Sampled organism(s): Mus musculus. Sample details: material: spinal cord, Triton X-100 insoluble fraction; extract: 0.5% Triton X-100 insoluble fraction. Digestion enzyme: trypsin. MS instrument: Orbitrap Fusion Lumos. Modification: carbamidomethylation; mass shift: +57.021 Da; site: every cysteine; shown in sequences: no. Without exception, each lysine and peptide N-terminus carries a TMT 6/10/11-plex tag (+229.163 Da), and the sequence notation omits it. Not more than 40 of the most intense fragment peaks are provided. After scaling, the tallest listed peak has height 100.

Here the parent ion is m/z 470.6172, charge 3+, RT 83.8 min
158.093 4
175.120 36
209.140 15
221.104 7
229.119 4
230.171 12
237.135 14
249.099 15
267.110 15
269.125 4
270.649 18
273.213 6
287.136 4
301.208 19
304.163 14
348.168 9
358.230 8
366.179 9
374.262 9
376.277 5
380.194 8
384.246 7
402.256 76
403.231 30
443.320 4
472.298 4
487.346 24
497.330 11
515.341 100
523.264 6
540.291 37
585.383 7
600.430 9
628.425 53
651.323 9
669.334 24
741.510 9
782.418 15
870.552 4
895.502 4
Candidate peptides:
1. ATLLLEHVER, probability 99%
Formula: C60[13C]4H109N16[15N]O18
Monoisotopic mass: 1408.8241 Da
Error: +4.0 ppm
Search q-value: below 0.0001
From protein: Long-chain-fatty-acid--CoA ligase 6 (Acsl6, Q91WC3)
Taxon: Mus musculus
Observed mass: 1408.830 Da
Annotation:
158.093 4 y1-NH3
175.120 36 y1
209.140 15 int(HV-CO)
221.104 7 ?
229.119 4 int(VE)
230.171 12 intact tag
237.135 14 int(HV)
249.099 15 int(EH-H2O)
267.110 15 int(EH)
269.125 4 ?
270.649 18 y4 2+
273.213 6 a1
287.136 4 y2-NH3
301.208 19 b1
304.163 14 y2
348.168 9 int(EHV-H2O)
358.230 8 ?
366.179 9 int(EHV)
374.262 9 a2
376.277 5 ?
380.194 8 int(LEH)
384.246 7 b2-H2O
402.256 76 b2
403.231 30 y3
443.320 4 ?
472.298 4 ?
487.346 24 a3
497.330 11 b3-H2O
515.341 100 b3
523.264 6 y4-NH3
540.291 37 y4
585.383 7 ?
600.430 9 a4
628.425 53 b4
651.323 9 y5-H2O
669.334 24 y5
741.510 9 b5
782.418 15 y6
870.552 4 b6
895.502 4 y7